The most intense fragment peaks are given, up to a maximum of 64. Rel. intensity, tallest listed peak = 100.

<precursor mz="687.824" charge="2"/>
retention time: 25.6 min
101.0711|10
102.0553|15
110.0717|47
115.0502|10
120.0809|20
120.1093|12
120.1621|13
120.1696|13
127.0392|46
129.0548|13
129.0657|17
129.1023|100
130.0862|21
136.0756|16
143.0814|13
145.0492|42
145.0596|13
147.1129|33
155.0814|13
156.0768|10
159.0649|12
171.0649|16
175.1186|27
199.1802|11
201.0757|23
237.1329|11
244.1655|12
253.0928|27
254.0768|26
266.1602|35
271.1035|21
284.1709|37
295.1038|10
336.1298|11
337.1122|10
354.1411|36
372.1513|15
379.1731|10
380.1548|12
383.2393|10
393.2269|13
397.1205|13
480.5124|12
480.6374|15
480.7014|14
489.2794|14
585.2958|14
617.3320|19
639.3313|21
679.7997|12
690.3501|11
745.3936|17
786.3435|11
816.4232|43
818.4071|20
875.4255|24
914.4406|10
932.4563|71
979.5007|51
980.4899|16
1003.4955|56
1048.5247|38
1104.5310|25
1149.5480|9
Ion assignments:
ion	m/z
immonium H	110.07
a1	129.07
y1-18	129.10
y1-17	130.09
immonium Y	136.08
y1	147.11
b2-18	253.09
b2-17	254.08
y2-18	266.16
b2	271.10
y2	284.17
b3-18	354.14
b3	372.15
y3	383.24
y6	690.35
y8	818.41
y9	875.43
y10-18	914.44
y10	932.46
y11	1003.50
y12	1104.53
ID: [Acetyl]-NNTAGGGAGSYVHK [80%]
Observed mass: 1373.633 Da

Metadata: The sample under study is from Drosophila melanogaster. Digestion: trypsin. Acquisition details: instrument Q Exactive, fragmentation HCD.